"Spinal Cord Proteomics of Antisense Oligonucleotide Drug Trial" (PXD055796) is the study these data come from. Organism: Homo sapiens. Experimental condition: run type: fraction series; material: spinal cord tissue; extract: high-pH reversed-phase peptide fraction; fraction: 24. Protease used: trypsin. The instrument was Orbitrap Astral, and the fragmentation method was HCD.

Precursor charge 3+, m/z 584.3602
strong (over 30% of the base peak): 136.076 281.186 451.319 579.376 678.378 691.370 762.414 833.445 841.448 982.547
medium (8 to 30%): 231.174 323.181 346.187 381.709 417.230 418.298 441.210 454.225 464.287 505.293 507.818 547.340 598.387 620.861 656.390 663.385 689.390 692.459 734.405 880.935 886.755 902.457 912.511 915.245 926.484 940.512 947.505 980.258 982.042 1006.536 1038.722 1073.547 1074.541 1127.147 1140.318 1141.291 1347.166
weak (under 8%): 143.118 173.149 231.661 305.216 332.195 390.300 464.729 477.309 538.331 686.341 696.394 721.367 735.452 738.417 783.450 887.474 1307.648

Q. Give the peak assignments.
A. 305.216 whole tag; 451.319 y1; 505.293 b2; 579.376 y2; 691.370 b3; 692.459 y3; 762.414 b4; 833.445 b5

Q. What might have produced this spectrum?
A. (tmtpro)-EAWAAIIIQK(tmtpro)
Probability correct: 99%

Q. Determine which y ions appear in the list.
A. y1, y2 and y3.

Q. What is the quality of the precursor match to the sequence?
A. Calculated m/z: 584.3619; error: -2.9 ppm.

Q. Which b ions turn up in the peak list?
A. b2, b3, b4 and b5.